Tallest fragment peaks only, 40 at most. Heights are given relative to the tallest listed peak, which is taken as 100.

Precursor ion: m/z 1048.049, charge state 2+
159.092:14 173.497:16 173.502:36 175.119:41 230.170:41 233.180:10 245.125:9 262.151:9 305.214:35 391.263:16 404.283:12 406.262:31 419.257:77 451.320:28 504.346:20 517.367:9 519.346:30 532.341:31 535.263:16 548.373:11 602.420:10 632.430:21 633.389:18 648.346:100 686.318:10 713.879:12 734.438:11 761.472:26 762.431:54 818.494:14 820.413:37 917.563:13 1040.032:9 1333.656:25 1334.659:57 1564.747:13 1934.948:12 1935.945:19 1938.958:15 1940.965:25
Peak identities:
y5: 648.346
b1: 419.257
b4: 762.431
y1: 175.119
whole tag: 305.214
b2: 532.341
y11: 1333.656
a2: 504.346
b3: 633.389
a1: 391.263
y4: 535.263
Imm-W: 159.092
a4: 734.438
int. PLC[+57.0215]SLD: 686.318
y2-NH3: 245.125
y2: 262.151
ID: [+304.2071]-NITEPLC[+57.0215]SLDISWSR
Assignment confidence: 90%
Modified residues: a TMTpro tag on the N-terminus and carbamidomethylation on C7; Matched intensity: 49%; Bond coverage: 8 of 14; Observed mass: 2094.083 Da; Order taken from the database: P5-D10, S12-W13

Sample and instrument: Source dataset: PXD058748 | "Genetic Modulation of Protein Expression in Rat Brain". Derived from Rattus norvegicus. Sample conditions: material: whole brain. Proteins were digested with trypsin. Fragmentation by HCD; spectra measured on Orbitrap Fusion.